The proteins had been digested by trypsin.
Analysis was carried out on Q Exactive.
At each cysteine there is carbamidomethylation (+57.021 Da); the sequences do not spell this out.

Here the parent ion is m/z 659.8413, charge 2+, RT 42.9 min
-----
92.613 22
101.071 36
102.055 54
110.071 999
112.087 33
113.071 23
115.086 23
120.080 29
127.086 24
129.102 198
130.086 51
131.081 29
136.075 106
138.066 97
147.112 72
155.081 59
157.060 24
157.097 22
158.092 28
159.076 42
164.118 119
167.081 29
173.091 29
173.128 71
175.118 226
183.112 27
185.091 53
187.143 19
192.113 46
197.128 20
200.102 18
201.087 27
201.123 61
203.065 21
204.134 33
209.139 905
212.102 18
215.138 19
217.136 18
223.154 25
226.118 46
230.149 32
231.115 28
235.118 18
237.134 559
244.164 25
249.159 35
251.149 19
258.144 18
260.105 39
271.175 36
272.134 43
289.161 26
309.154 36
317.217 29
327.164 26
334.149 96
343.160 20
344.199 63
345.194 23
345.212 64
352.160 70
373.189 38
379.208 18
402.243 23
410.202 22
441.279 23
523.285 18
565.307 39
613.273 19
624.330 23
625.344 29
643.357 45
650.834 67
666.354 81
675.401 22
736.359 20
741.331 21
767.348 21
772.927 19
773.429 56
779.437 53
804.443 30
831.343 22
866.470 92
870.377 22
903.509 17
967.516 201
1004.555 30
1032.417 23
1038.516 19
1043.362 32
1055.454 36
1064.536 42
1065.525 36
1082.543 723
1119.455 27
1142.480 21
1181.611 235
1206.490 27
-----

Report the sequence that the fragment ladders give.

The 2+ precursor at m/z 659.8413 corresponds to a neutral mass of 1317.668 Da.

The y-ion series, read from the C-terminus, with a start of 19.018 (water plus a proton):
y1 175.118: +156.100 = R
y2 289.161: +114.043 = N
y3 402.243: +113.082 = L/I
y4 565.307: +163.064 = Y
y5 666.354: +101.047 = T
y6 779.437: +113.083 = L/I
y7 866.470: +87.033 = S
y8 967.516: +101.046 = T
y9 1082.543: +115.027 = D
y10 1181.611: +99.068 = V
Whole peptide (MH+) minus the last y ion: 137.06 = H

Stepping through the b ions from the N-terminus, beginning from a proton (1.007):
b2 237.134: +236.127 = a gap that could be H + V
b3 352.160: +115.026 = D

Match: HVDTSLTYINR, calculated mass 1317.668 Da. The masses do not tell L from I, so that choice is not read from the ladders.

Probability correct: 0.99
Interpreted peaks:
175.118 → y_1
289.161 → y_2
402.243 → y_3
565.307 → y_4
666.354 → y_5
779.437 → y_6
866.470 → y_7
967.516 → y_8
1082.543 → y_9
1181.611 → y_10
237.134 → b_2
352.160 → b_3
327.164 → b_6(2+)
158.092 → y_1-NH3
272.134 → y_2-NH3
1064.536 → y_9-H2O
1065.525 → y_9-NH3
334.149 → b_3-H2O
736.359 → b_7-H2O
209.139 → a_2
650.834 → prec-H2O(2+)
173.128 → internal SL-CO
183.112 → internal SL-H2O
187.143 → internal LT-CO
197.128 → internal LT-H2O
201.123 → internal SL
215.138 → internal LT
110.071 → imm H
112.087 → imm R-NH3
136.075 → imm Y